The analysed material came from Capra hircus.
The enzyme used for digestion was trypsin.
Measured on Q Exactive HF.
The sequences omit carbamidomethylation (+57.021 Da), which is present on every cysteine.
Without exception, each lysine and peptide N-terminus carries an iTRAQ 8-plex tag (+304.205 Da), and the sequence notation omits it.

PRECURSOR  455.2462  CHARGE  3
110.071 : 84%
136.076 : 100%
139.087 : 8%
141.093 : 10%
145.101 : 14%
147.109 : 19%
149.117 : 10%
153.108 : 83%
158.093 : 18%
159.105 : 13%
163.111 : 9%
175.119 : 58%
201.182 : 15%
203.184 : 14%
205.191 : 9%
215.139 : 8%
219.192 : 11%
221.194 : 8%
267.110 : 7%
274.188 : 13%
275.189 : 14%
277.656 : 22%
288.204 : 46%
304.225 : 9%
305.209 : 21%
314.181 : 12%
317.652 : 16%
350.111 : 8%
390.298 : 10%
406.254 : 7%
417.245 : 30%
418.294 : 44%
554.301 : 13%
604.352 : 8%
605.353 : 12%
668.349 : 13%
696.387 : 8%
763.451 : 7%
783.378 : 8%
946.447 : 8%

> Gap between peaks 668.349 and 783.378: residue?
The spacing comes out at 115.029. That corresponds to asparagine (N) with deamidation, residue mass 115.027.

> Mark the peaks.
ion	m/z
y1 +R	175.119
y2 +I	288.204
y3 +E	417.245
y4 +H	554.301
y4(2+)	277.656
y5 +N	668.349
y6 +N(+0.98)	783.378
y7 +Y	946.447
b1 +L	418.294
b3 +YN(+0.98)	696.387
y1-17	158.093
a1	390.298
HE internal	267.110
H immonium	110.071
Y immonium	136.076

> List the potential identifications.
LYN(+0.98)NHEIR
ID confidence: secure

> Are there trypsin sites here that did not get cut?
No missed sites.

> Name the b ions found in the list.
b1 and b3.